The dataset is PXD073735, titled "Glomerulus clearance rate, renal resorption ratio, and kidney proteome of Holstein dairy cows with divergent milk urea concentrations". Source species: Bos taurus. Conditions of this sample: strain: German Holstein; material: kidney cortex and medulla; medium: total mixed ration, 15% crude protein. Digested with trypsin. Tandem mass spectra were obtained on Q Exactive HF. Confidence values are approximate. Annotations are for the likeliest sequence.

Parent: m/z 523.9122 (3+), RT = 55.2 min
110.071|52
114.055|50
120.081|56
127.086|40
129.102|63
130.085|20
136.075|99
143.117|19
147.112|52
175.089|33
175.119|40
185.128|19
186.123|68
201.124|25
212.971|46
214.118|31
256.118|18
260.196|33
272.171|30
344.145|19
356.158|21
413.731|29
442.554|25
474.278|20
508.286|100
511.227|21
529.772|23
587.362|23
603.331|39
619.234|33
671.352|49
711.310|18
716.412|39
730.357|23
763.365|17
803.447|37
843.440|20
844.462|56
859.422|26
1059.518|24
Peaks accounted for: y1 +R 175.12; y4 +GLY 508.29; y5 +Y 671.35; y7 +ST 859.42; y9 +AE 1059.52; b4 511.23; b4^2 256.12; b6 +AE 711.31; b6^2 356.16; immonium H 110.07; immonium F 120.08; immonium Y 136.08
Proposed sequence: PFEHAESTYGLYR
P(correct): 70%
Runners-up: none